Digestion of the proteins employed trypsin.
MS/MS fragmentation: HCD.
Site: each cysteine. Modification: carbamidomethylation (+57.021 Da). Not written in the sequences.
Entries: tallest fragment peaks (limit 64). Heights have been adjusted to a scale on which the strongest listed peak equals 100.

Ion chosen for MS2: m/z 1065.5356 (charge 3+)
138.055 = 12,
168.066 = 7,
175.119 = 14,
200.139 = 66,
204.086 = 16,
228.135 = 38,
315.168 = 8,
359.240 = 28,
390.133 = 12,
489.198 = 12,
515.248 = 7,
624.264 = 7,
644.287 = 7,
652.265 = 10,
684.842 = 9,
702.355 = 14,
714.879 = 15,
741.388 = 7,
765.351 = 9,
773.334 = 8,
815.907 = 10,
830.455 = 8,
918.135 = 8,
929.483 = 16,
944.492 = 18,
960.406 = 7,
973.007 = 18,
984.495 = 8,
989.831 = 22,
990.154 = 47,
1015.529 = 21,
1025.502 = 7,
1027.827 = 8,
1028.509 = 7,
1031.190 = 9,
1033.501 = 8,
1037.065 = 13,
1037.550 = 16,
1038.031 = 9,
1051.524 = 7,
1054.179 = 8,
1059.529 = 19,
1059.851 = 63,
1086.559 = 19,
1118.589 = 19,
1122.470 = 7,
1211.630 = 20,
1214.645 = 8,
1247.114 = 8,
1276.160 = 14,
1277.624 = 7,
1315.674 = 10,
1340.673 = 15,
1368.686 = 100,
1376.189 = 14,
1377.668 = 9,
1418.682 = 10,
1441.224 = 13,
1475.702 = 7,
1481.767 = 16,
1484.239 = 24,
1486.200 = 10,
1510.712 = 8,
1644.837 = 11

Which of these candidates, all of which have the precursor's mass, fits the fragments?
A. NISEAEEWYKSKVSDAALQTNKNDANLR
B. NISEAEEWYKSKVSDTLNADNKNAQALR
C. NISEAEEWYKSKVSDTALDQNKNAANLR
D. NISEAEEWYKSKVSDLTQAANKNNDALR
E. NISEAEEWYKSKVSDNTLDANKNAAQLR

(D)
Matched b and y ions per candidate: 23 for A, 22 for B, 19 for C, 29 for D and 19 for E.

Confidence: 99%
Peak assignments:
  175.119 y1
  200.139 a2
  228.135 b2
  315.168 b3
  359.240 y3
  515.248 b5
  644.287 b6
  702.355 y6
  714.879 y13^2+
  773.334 b7
  815.907 y15^2+
  830.455 y7
  929.483 y17^2+
  944.492 y8
  973.007 y18^2+
  1015.529 y9
  1037.065 y19^2+
  1059.529 prec-H2O^3+
  1059.851 prec-NH3^3+
  1086.559 y10
  1118.589 y20^2+
  1122.470 b9
  1211.630 y21^2+
  1214.645 y11
  1247.114 b22^2+
  1276.160 y22^2+
  1315.674 y12
  1340.673 y23^2+
  1376.189 y24^2+
  1418.682 b25^2+
  1475.702 y26-NH3^2+
  1484.239 y26^2+
  1510.712 b27^2+